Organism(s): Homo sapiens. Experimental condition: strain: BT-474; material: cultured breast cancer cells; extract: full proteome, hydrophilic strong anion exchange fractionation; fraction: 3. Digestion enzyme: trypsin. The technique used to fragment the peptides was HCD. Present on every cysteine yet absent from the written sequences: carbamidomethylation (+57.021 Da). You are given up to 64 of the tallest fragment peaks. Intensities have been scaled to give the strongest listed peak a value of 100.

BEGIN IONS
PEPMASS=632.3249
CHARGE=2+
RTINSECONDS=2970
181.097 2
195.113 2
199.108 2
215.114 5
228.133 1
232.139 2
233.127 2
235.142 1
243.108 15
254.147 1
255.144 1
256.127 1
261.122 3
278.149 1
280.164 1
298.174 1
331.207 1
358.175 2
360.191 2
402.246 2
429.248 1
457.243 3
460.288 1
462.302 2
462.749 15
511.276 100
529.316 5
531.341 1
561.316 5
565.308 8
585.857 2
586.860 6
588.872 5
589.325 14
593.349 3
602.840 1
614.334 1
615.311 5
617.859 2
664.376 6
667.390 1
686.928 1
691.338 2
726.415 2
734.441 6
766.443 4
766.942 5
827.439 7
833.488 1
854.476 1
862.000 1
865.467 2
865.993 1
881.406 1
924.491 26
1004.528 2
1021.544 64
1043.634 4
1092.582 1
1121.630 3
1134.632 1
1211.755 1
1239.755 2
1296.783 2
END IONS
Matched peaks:
  232.139 y2 +GR
  331.207 y3 +V
  402.246 y4 +A
  565.308 y5 +Y
  664.376 y6 +V
  827.439 y7 +Y
  924.491 y8 +P
  462.749 y8²⁺
  1021.544 y9 +P
  511.276 y9²⁺
  1092.582 y10 +A
  243.108 b3 +[+43.0058]-GAA
  215.114 a3
  195.113 internal PP
  228.133 internal AVG
  233.127 internal PY-CO
  261.122 internal PY
  358.175 internal PPY
  360.191 internal PYV
  457.243 internal PPYV
Top hit: [+43.0058]-GAAPPYVYAVGR
Reliability: confident, 99%
Modifications: carbamylation on the N-terminus | Elemental formula: C58H86N16O16 | Monoisotopic mass: 1262.6408 Da | Protein match: Phosphatidylinositol 3,4,5-trisphosphate-dependent Rac exchanger 1 protein (PREX1, Q8TCU6) | Position in protein: 725-736 | Organism: Homo sapiens | Residues the ladder does not order: G1-A2, G11-R12